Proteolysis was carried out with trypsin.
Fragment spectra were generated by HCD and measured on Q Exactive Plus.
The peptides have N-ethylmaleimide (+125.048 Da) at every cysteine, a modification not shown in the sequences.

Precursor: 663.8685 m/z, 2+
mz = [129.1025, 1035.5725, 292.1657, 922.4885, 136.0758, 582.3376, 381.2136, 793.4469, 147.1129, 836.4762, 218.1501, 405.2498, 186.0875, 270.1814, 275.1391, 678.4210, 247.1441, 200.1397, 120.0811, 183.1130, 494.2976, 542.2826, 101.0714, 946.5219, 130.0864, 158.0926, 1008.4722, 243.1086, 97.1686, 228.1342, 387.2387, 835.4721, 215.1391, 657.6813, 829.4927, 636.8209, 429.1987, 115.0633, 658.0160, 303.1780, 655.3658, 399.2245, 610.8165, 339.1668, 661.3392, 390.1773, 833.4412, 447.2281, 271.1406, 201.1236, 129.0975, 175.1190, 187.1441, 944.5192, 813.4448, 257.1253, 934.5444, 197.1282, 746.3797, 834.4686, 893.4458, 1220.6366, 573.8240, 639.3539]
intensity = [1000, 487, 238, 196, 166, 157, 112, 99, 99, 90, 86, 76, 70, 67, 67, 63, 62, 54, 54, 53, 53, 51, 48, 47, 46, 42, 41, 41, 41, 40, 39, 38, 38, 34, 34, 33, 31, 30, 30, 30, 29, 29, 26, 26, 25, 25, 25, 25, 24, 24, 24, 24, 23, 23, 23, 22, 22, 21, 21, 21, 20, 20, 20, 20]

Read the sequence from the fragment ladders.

Precursor record: m/z 663.8685 | charge 2+ | neutral mass 1325.722 Da.

y ladder, starting at 19.018 for water plus a proton, read from the C-terminus:
y1 147.1129: +128.0951 = K
y2 218.1501: +71.0372 = A
y3 381.2136: +163.0635 = Y
y4 494.2976: +113.0840 = L/I
y6 678.4210: +184.1234 = possibly A + L/I (order not shown)
y7 793.4469: +115.0259 = D
y8 922.4885: +129.0416 = E
y9 1035.5725: +113.0840 = L/I
How far from the last y ion to MH+? 291.16 = possibly K + Y (order not shown)

b series (read from the N-terminus; start 1.007, a proton):
b2 292.1657: +291.1584 = possibly K + Y (order not shown)
b3 405.2498: +113.0841 = L/I
b 833.4412: +428.1914 = a stretch of undetermined residues
b 946.5219: +113.0807 = L/I
MH+ - H2O - last b ion: 362.20 = a stretch of undetermined residues

The steps fix (291.1584 Da)LED(184.1234 Da)LYAK, where a mass stands for residues that they leave open. Each L may be isoleucine.

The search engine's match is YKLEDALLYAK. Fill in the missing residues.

Gap 291.1584 -> YK (291.158)
Gap 184.1234 -> AL (184.121)
Its calculated mass is 1325.723 Da, and the precursor gives 1325.722.

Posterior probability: 99%
What each peak is: 129.10 (y1-H2O); 1035.57 (y9); 292.17 (b2); 922.49 (y8); 136.08 (immonium Y); 582.34 (y10(2+)); 381.21 (y3); 793.45 (y7); 147.11 (y1); 218.15 (y2); 405.25 (b3); 275.14 (b2-NH3); 678.42 (y6); 200.14 (y2-H2O); 494.30 (y4); 946.52 (b8); 130.09 (y1-NH3); 387.24 (b3-H2O); 429.20 (int LEDA); 833.44 (b7); 201.12 (y2-NH3); 573.82 (y10-NH3(2+))